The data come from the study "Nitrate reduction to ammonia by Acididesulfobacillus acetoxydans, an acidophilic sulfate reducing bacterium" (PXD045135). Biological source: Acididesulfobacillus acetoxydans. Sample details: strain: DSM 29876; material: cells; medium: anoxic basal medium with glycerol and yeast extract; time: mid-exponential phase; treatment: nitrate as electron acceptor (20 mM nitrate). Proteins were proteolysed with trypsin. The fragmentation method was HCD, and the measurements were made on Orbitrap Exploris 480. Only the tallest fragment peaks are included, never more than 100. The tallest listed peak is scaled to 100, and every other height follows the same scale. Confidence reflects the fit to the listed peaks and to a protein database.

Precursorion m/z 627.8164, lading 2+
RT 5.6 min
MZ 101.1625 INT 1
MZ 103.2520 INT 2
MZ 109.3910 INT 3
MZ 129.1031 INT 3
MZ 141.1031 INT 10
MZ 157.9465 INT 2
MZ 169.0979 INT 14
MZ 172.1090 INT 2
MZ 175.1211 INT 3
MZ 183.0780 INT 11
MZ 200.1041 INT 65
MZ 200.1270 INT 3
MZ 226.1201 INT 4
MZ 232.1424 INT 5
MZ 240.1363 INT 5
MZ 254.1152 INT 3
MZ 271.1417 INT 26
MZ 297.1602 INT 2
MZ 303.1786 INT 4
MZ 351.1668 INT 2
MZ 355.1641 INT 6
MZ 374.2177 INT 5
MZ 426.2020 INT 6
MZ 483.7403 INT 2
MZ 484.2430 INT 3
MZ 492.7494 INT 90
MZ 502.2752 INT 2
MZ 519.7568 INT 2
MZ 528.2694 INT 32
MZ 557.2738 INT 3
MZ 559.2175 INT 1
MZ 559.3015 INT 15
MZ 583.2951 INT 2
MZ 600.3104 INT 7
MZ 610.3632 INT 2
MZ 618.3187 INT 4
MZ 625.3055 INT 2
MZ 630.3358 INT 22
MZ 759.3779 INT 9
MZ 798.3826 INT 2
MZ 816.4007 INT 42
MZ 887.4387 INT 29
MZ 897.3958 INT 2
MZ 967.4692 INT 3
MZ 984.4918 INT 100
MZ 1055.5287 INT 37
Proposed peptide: AQAPAGEAGQAAGR
Conf.: 99%
Modifications: none
Monoisotopic mass: 1253.6113 Da
Bonds covered: 12 of 13
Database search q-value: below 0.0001
From protein: ATPase associated with various cellular activities AAA 5 (DEACI_0222, A0A8S0X701)
Order taken from the database: A1-Q2
Peaks accounted for: 984.4918 = y11 | 492.7494 = y11^2 | 200.1041 = b2 | 816.4007 = y9 | 1055.5287 = y12 | 528.2694 = y12^2 | 887.4387 = y10 | 271.1417 = b3 | 630.3358 = y7 | 559.3015 = y6 | 169.0979 = internal AP | 183.0780 = b2-17 | 141.1031 = internal AP-28 | 759.3779 = y8 | 355.1641 = internal PAGE | 426.2020 = internal PAGEA | 240.1363 = internal APA | 232.1424 = y2 | 374.2177 = y4 | 226.1201 = internal PAG | 303.1786 = y3 | 967.4692 = y11-17 | 254.1152 = b3-17 | 484.2430 = y11-18^2 13C | 175.1211 = y1 | 502.2752 = y5 | 483.7403 = y11-18^2 | 351.1668 = b4-17 | 583.2951 = y13-18^2 | 798.3826 = y9-18 | 172.1090 = a2 | 519.7568 = y12-17^2 | 297.1602 = internal QAP